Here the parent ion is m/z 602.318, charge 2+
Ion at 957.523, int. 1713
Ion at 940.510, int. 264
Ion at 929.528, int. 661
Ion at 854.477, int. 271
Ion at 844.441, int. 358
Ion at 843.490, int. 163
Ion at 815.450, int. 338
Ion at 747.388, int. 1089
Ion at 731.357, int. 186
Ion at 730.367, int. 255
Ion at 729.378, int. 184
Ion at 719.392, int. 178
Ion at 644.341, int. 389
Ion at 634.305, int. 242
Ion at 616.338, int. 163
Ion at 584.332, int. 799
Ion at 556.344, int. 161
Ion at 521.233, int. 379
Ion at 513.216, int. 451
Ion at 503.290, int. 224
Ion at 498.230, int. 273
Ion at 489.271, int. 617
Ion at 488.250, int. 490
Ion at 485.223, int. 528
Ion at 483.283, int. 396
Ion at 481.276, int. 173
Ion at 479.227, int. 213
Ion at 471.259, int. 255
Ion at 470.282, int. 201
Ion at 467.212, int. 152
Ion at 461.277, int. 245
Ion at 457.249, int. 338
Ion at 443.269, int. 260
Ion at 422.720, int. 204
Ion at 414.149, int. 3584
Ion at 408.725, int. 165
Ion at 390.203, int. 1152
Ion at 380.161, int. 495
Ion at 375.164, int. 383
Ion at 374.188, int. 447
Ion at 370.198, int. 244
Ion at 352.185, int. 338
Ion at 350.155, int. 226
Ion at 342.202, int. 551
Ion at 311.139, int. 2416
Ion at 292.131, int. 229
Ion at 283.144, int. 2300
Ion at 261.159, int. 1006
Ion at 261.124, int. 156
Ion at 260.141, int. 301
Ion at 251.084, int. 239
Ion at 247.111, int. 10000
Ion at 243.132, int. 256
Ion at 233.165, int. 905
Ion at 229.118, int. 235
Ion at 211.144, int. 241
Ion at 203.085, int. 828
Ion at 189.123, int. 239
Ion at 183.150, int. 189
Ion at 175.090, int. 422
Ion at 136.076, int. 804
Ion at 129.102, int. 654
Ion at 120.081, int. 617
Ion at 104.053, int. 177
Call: MKNPYLPLPM, 98%
Modified residues: none; Elemental formula: C56H90N12O13S2; Explained intensity: 42%; Bond coverage: 6 of 9; Specificity: one end was not made by the enzyme; Order taken from the database: M1-K2, P4-Y5, P9-M10
Fragment ions: [(104.053, "imm M"), (136.076, "imm Y"), (247.111, "y2"), (260.141, "b2"), (374.188, "b3"), (375.164, "int(NPY)"), (422.720, "b7++"), (457.249, "y4"), (471.259, "int(PYLP)"), (488.250, "int(NPYL)"), (634.305, "b5"), (719.392, "a6"), (729.378, "b6-H2O"), (730.367, "b6-NH3"), (747.388, "b6"), (844.441, "b7"), (929.528, "a8"), (957.523, "b8")]

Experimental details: Sample details: organism: Desulfofundulus kuznetsovii; strain: TPOSR; material: cells; genotype: wild type; treatment: electron donor: lactate (control); dose: 20 mM; time: mid-exponential phase; setting: 55 °C. Protease: trypsin. These are HCD spectra acquired on Orbitrap Exploris 480.